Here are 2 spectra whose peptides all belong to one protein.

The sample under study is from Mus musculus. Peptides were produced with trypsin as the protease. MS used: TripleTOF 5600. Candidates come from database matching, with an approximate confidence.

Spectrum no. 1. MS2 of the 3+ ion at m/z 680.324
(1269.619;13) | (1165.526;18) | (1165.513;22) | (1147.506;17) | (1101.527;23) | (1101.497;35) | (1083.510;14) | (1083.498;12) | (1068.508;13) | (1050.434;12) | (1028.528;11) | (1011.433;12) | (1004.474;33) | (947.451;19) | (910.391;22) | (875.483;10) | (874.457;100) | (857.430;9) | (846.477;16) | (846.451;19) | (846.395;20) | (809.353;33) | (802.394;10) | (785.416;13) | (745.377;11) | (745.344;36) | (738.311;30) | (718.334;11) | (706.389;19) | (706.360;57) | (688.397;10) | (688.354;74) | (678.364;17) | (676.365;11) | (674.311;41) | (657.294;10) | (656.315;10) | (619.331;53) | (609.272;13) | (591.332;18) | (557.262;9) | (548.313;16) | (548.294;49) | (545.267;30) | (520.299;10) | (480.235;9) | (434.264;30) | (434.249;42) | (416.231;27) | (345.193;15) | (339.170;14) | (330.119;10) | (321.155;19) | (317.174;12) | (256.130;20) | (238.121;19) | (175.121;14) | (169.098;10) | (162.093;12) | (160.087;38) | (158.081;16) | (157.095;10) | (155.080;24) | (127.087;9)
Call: [iTRAQ8plex]-ENASPAPGTTAEEAM[Oxidation]SR 99%
Labelled peaks: 127.087 [int. PG-CO] | 155.080 [int. PG] | 169.098 [int. PA] | 175.121 [y1] | 256.130 [int. ASP] | 434.249 [b1] | 520.299 [a2] | 545.267 [y5-CH4SO] | 548.294 [b2] | 591.332 [a3] | 609.272 [y5] | 619.331 [b3] | 674.311 [parent-H2O(3+)] | 688.354 [b4-H2O] | 706.360 [b4] | 738.311 [y6] | 745.344 [y7-CH4SO] | 785.416 [b5-H2O] | 809.353 [y7] | 846.395 [y8-CH4SO] | 857.430 [b6-NH3] | 874.457 [b6] | 910.391 [y8] | 1011.433 [y9] | 1028.528 [b8] | 1050.434 [y10-H2O] | 1147.506 [y11-H2O] | 1165.513 [y11]

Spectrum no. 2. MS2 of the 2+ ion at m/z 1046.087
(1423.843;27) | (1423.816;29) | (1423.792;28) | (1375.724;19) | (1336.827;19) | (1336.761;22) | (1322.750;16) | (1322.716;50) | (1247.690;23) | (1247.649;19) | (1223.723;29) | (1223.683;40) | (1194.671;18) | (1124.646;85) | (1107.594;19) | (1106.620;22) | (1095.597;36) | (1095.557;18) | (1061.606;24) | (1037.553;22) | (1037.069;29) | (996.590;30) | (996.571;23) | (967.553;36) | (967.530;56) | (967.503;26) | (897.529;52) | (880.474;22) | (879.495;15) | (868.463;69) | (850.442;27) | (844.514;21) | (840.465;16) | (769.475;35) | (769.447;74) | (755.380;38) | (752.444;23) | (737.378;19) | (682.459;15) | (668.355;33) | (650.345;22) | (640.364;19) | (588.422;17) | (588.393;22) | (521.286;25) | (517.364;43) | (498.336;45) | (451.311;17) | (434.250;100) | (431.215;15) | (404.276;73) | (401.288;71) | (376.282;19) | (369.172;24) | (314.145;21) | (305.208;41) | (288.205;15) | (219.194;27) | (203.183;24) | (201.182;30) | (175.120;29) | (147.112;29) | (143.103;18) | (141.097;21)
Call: [iTRAQ8plex]-ESFSLVQVQPGVDIIR 99%
Labelled peaks: 175.120 [y1] | 288.205 [y2] | 401.288 [y3] | 434.250 [b1] | 521.286 [b2] | 640.364 [a3] | 650.345 [b3-H2O] | 668.355 [b3] | 737.378 [b4-H2O] | 752.444 [y7-NH3] | 755.380 [b4] | 769.447 [y7] | 868.463 [b5] | 879.495 [y8-H2O] | 880.474 [y8-NH3] | 897.529 [y8] | 967.530 [b6] | 996.590 [y9] | 1037.069 [parent-H2O(2+)] | 1095.597 [b7] | 1106.620 [y10-H2O] | 1107.594 [y10-NH3] | 1124.646 [y10] | 1194.671 [b8] | 1223.723 [y11] | 1322.716 [b9] | 1423.816 [y13]

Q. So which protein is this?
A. Large proline-rich protein BAG6 (Bag6, Q9Z1R2).

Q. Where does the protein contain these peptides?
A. ESFSLVQVQPGVDIIR (843-858), ENASPAPGTTAEEAMSR (992-1008).

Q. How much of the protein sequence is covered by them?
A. 33/1154 residues (3%).